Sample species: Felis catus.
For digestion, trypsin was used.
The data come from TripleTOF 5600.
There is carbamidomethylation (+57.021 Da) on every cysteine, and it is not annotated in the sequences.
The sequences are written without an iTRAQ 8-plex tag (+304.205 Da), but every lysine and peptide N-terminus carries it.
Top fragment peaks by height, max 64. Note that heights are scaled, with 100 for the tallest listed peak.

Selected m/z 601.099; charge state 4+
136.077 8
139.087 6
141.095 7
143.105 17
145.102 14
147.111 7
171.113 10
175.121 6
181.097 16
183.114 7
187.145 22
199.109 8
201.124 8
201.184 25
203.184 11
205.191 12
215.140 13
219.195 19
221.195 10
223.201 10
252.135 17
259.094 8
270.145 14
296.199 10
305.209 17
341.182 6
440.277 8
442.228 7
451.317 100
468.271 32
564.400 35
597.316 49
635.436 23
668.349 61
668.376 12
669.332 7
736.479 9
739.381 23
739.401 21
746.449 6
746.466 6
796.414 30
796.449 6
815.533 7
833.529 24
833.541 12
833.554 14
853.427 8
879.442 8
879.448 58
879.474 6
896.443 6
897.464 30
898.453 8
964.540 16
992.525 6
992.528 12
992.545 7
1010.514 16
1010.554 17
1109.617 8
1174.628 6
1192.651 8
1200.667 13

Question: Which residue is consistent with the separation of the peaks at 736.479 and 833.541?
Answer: The residue matching the gap of 97.062 is proline (P), residue mass 97.053.

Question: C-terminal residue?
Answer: K = lysine.

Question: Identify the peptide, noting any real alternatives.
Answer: YEAAGTLVTLSSAPTAIK - very strong

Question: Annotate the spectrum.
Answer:
* 136.08 = imm(Y)
* 171.11 = internal PT-CO
* 181.10 = internal PT-H2O
* 183.11 = internal VT-H2O
* 187.15 = internal TL-CO
* 199.11 = internal PT
* 201.12 = internal VT
* 215.14 = internal TL
* 252.14 = internal APT-H2O
* 270.15 = internal APT
* 341.18 = internal APTA
* 440.28 = a1+
* 451.32 = y1+
* 468.27 = b1+
* 564.40 = y2+
* 597.32 = b2+
* 635.44 = y3+
* 668.35 = b3+
* 736.48 = y4+
* 739.40 = b4+
* 796.41 = b5+
* 815.53 = y5-H2O+
* 833.54 = y5+
* 879.45 = b6-H2O+
* 897.46 = b6+
* 992.53 = b7-H2O+
* 1010.55 = b7+
* 1109.62 = b8+
* 1192.65 = b9-H2O+

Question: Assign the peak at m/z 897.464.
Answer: The peak at m/z 897.464 is b6+: the first 6 residues (YEAAGT), charge 1+.

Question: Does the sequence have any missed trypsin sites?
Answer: Count: 0.

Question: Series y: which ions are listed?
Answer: y1, y2, y3, y4 and y5.

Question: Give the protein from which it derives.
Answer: Coatomer subunit beta (COPB1, A0ABI7YNT6), residues 262 to 279.